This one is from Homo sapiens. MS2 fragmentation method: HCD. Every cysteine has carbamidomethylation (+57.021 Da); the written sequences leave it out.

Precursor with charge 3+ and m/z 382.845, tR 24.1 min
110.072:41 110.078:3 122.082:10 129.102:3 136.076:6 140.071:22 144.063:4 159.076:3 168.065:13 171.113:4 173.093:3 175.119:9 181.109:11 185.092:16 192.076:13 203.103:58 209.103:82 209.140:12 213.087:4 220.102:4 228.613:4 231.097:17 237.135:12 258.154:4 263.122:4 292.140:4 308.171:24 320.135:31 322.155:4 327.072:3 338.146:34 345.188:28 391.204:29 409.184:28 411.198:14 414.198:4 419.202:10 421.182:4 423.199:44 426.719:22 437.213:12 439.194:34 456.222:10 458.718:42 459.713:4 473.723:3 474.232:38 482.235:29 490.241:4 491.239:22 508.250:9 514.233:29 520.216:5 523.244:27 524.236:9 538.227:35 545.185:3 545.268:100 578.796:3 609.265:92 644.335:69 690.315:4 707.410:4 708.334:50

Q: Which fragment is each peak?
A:
- y1, 175.12
- y2, 322.16
- y3, 409.18
- y4, 538.23
- y5, 609.27
- y6, 708.33
- y7^2, 423.20
- y8^2, 458.72
- y9^2, 523.24
- b2, 231.10
- b4, 439.19
- b4^2, 220.10
- y2-CH4SO, 258.15
- y3-CH4SO, 345.19
- y4-CH4SO, 474.23
- y4-H2O, 520.22
- y5-CH4SO, 545.27
- y6-CH4SO, 644.34
- y6-H2O, 690.32
- y7-CH4SO^2, 391.20
- y7-H2O^2, 414.20
- y8-CH4SO^2, 426.72
- y9-CH4SO^2, 491.24
- y9-H2O^2, 514.23
- b2-H2O, 213.09
- b4-H2O, 421.18
- a2, 203.10
- a4, 411.20
- int. VA, 171.11
- int. AH-CO, 181.11
- int. AH, 209.10
- int. HV-CO, 209.14
- int. HV, 237.14
- int. AHV, 308.17
- int. EAH-H2O, 320.14
- int. EAH, 338.15
- int. EAHV, 437.21
- H immonium, 110.07

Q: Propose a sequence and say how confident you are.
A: {"TEAHVAESM[Oxidation]R": "99%"}

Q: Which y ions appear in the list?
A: y1, y2, y3, y4, y5, y6, y7, y8 and y9.

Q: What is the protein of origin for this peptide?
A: Suppressor of cytokine signaling 6 (SOCS6, O14544), residues 332 to 341.

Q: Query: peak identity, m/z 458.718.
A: Peak m/z 458.718 -> y8^2: the last 8 residues (AHVAESMR), charge 2+.

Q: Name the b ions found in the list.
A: b2 and b4.